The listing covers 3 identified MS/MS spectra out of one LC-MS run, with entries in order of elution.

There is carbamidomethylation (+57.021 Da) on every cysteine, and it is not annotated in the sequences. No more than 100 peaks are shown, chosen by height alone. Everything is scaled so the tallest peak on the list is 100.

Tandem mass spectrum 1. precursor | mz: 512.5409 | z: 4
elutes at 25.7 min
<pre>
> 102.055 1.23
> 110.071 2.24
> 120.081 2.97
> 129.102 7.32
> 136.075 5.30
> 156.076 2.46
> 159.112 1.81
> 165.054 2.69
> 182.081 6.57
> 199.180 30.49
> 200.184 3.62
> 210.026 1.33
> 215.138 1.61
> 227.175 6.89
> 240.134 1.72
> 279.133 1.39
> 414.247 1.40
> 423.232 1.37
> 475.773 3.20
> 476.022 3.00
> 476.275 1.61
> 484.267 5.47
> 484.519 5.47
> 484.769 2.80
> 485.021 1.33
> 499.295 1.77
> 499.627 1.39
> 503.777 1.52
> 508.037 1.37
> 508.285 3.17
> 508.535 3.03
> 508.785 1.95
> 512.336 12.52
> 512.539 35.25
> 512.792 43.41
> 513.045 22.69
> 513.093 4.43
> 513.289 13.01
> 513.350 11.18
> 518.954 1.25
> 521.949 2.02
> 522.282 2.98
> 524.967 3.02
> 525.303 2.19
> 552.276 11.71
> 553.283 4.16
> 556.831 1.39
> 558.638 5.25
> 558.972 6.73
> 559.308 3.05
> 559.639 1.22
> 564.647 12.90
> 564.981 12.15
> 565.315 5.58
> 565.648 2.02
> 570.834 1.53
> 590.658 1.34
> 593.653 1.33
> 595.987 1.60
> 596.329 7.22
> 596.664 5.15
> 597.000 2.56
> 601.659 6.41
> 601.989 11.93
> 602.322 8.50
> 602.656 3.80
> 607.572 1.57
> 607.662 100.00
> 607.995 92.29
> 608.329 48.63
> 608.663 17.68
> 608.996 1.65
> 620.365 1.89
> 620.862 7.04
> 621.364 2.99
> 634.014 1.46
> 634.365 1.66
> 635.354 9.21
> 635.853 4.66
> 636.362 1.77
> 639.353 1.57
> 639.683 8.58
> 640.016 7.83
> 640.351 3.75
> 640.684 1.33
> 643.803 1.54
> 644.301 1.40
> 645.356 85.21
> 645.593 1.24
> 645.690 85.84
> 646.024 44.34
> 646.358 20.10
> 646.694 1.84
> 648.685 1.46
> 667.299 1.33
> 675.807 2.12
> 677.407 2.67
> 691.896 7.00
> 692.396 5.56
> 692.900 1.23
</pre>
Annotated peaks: y3 = 423.232, y4 = 552.276, y5 = 667.299, y13³⁺ = 521.949, y14³⁺ = 564.647, y15³⁺ = 607.662, y16³⁺ = 645.356, y16⁴⁺ = 484.267, b2 = 227.175, b13³⁺ = 499.295, a2 = 199.180, p-H2O⁴⁺ = 508.037, p-NH3⁴⁺ = 508.285, p⁴⁺ = 512.539, internal SRAV = 414.247, imm. E = 102.055, imm. F = 120.081, a2 isotope = 200.184, y16⁴⁺ isotope = 484.519, y16⁴⁺ 2nd isotope = 484.769, y16⁴⁺ 3rd isotope = 485.021, b13³⁺ isotope = 499.627, p-NH3⁴⁺ isotope = 508.535, p-NH3⁴⁺ 2nd isotope = 508.785, p⁴⁺ isotope = 512.792, p⁴⁺ 2nd isotope = 513.045, y13³⁺ isotope = 522.282, y4 isotope = 553.283, y14³⁺ isotope = 564.981, y14³⁺ 2nd isotope = 565.315, y14³⁺ 3rd isotope = 565.648, y15³⁺ isotope = 607.995, y15³⁺ 2nd isotope = 608.329, y15³⁺ 3rd isotope = 608.663, y16³⁺ isotope = 645.690, y16³⁺ 2nd isotope = 646.024, y16³⁺ 3rd isotope = 646.358
Peptide call: LLEKSRAVRQAKDERTF
Estimated probability: 0.99
Other possibilities: none
PTMs: none
Formula: C88H151N29O27
Neutral mass: 2046.134 Da

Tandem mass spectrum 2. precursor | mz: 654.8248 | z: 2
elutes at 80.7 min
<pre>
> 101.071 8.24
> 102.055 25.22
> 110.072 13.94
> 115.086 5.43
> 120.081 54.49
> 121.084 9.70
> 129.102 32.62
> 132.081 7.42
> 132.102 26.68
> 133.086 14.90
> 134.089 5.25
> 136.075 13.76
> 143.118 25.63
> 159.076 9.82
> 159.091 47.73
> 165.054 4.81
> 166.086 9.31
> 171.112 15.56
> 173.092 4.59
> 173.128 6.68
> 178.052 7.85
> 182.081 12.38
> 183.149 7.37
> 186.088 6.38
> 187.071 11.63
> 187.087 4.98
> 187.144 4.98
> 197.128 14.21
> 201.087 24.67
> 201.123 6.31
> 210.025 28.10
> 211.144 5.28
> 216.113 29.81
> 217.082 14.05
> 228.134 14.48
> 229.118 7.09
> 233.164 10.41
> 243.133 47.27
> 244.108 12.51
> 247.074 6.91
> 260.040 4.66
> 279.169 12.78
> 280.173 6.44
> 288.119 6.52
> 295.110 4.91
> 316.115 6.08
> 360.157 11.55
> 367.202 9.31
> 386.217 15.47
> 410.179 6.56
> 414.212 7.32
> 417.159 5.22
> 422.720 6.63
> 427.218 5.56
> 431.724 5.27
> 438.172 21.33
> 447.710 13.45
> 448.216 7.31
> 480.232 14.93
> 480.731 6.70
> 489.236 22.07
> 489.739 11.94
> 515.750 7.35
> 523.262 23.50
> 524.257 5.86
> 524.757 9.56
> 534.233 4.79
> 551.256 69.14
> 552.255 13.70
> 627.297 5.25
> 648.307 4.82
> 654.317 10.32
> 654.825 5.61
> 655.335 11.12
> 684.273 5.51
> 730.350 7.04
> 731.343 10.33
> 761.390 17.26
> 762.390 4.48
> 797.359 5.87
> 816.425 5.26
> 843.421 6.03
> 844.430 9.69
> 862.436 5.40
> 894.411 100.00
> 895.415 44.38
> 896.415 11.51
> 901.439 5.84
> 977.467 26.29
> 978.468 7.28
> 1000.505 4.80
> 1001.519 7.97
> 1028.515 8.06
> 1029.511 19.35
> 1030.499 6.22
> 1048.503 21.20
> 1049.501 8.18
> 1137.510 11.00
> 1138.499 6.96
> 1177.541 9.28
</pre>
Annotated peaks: y1 = 132.102, b2 = 187.071, b4 = 438.172, b5 = 551.256, b6 = 648.307, b7 = 761.390, b8 = 862.436, b8²⁺ = 431.724, b9 = 977.467, b9²⁺ = 489.236, b10 = 1048.503, b10²⁺ = 524.757, b11 = 1177.541, y2-H2O = 243.133, b5-NH3 = 534.233, b8-H2O = 844.430, b8-H2O²⁺ = 422.720, b9-H2O²⁺ = 480.232, b10-H2O = 1030.499, b10-H2O²⁺ = 515.750, a2 = 159.076, a4 = 410.179, a5 = 523.262, p²⁺ = 654.825, internal TDA = 288.119, internal DAE = 316.115, internal TDAE = 417.159, internal PLTD = 427.218, internal PLTDAE = 627.297, imm. E = 102.055, imm. H = 110.072, b9-H2O²⁺ isotope = 480.731, b9²⁺ isotope = 489.739, b5 isotope = 552.255, b7 isotope = 762.390, b9 isotope = 978.468, b10 isotope = 1049.501
Peptide call: ADNHLPLTDAEL
Estimated probability: 0.99
Other possibilities: none
PTMs: none
Formula: C56H89N15O21
Neutral mass: 1307.635 Da

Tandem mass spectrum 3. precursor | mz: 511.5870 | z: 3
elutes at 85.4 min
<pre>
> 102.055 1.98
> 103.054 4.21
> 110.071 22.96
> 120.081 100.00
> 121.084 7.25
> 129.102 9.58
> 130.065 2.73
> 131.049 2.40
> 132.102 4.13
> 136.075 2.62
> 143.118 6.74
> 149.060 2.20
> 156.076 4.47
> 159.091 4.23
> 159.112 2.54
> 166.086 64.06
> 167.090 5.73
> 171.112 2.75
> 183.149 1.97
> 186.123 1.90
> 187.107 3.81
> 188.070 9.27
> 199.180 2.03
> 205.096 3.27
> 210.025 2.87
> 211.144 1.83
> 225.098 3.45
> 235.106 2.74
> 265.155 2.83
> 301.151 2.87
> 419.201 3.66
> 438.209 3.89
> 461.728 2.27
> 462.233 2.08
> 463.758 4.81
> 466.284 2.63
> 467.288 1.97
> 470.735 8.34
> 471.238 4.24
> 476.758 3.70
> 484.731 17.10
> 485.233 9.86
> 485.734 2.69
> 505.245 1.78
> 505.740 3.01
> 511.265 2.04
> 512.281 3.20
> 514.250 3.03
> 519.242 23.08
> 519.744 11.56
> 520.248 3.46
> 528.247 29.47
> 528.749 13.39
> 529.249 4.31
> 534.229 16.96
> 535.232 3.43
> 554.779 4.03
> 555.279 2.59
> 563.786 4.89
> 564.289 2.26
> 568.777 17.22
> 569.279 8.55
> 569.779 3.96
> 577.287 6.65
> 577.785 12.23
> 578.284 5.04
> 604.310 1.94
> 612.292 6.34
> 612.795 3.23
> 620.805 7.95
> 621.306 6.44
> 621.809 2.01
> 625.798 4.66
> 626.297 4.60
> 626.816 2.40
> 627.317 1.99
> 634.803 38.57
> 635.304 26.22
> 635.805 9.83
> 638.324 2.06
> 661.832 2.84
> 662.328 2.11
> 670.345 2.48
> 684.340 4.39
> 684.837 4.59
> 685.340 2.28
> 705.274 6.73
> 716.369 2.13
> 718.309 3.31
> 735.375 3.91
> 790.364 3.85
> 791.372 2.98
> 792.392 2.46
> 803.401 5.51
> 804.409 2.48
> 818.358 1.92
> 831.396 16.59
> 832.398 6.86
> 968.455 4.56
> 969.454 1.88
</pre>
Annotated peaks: y1 = 166.086, y2 = 265.155, b3 = 419.201, b4 = 534.229, b6 = 718.309, b7 = 831.396, b8 = 968.455, b8²⁺ = 484.731, b9²⁺ = 528.247, b10²⁺ = 577.785, b11²⁺ = 634.803, b12²⁺ = 684.340, b9-H2O²⁺ = 519.242, b10-H2O²⁺ = 568.777, b11-H2O²⁺ = 625.798, a2 = 235.106, a7 = 803.401, internal SV-CO = 159.112, internal SV = 187.107, internal HS = 225.098, internal SVN = 301.151, internal HSVN = 438.209, imm. H = 110.071, imm. F = 120.081, imm. F isotope = 121.084, y1 isotope = 167.090, b8²⁺ isotope = 485.233, b8²⁺ 2nd isotope = 485.734, b9-H2O²⁺ isotope = 519.744, b9-H2O²⁺ 2nd isotope = 520.248, b9²⁺ isotope = 528.749, b9²⁺ 2nd isotope = 529.249, b4 isotope = 535.232, b10-H2O²⁺ isotope = 569.279, b10-H2O²⁺ 2nd isotope = 569.779, b10²⁺ isotope = 578.284, b11-H2O²⁺ isotope = 626.297, b11²⁺ isotope = 635.304, b11²⁺ 2nd isotope = 635.805, b12²⁺ isotope = 684.837, b12²⁺ 2nd isotope = 685.340, a7 isotope = 804.409, b7 isotope = 832.398, b8 isotope = 969.454
Peptide call: DFRDPSIHSVNVF
Estimated probability: 0.99
Other possibilities: none
PTMs: none
Formula: C69H101N19O21
Neutral mass: 1531.739 Da

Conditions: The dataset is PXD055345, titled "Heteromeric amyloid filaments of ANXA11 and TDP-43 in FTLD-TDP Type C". Species of origin: Homo sapiens. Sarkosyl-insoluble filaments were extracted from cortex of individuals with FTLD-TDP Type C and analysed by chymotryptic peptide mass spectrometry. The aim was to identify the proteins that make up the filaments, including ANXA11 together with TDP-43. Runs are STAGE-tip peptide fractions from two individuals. The sample: material: prefrontal cortex, sarkosyl-insoluble filament extract; clinical group: FTLD-TDP type C; extract: sarkosyl-insoluble, chymotrypsin digest; fraction: 1. The digest was prepared with chymotrypsin. Which instrument and fragmentation? Q Exactive Plus and HCD.